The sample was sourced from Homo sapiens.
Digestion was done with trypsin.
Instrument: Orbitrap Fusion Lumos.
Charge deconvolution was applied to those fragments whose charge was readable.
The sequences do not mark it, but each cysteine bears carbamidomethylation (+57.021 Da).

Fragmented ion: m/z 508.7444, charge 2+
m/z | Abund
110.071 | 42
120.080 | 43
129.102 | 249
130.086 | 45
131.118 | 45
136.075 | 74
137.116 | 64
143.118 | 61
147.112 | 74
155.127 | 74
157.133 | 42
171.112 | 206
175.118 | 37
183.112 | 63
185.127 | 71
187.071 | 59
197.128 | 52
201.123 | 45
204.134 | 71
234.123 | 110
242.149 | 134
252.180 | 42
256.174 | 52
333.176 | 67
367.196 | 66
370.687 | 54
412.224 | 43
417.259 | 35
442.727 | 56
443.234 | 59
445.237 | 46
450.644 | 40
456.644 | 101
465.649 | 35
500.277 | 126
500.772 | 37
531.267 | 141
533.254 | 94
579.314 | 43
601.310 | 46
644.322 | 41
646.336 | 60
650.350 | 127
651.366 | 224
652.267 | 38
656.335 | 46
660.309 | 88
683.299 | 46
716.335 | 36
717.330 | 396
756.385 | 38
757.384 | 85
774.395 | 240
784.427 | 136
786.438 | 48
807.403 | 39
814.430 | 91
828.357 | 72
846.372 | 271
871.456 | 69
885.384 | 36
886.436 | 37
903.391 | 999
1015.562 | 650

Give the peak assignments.
155.127 [y1]; 256.174 [y2]; 531.267 [y5]; 660.309 [y6]; 717.330 [y7]; 846.372 [y8]; 903.391 [y9]; 171.112 [b2]; 137.116 [y1-H2O]; 828.357 [y8-H2O]; 885.384 [y9-H2O]; 143.118 [a2]

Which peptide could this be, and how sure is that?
{"LGEGEGSMTK[Label:13C(6)15N(2)]": 0.99}

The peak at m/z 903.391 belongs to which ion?
What appears at m/z 903.391 is y9, namely the last 9 residues (GEGEGSMTK), charge 1+.

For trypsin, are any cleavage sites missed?
None present.

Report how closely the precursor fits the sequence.
The calculated m/z is 508.7441, so the error is +0.7 ppm.

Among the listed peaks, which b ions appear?
b2.